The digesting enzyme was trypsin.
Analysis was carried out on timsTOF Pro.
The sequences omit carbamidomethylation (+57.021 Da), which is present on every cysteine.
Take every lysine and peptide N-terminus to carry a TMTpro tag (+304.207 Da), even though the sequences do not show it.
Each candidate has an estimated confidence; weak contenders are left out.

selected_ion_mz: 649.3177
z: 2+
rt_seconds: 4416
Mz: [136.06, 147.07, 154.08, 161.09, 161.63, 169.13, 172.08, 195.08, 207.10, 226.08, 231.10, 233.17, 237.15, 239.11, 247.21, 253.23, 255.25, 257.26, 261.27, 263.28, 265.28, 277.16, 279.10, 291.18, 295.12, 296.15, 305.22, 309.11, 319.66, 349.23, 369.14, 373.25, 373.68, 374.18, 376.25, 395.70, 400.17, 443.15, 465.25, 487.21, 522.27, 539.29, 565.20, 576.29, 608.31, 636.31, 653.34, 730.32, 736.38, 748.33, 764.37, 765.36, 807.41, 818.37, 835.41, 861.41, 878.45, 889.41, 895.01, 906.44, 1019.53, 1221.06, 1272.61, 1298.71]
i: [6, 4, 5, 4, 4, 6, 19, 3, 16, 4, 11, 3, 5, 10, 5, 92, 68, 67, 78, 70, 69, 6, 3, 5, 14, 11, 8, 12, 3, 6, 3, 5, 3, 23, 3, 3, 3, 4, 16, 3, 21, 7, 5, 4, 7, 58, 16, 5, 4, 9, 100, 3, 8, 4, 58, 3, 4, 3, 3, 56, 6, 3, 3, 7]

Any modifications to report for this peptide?
No, there is none to report.

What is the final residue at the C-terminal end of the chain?
E, that is, glutamate.

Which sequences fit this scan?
{"CGNQAAIME": "90%"}

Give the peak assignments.
b4 (764.37), b3 (636.31), b5 (835.41), b6 (906.44), b2 (522.27), b1 (465.25), whole tag (305.22), a5 (807.41), a3 (608.31), b7 (1019.53), a4 (736.38), a6 (878.45), b5-NH3 (818.37), y2 (279.10), b6-NH3 (889.41)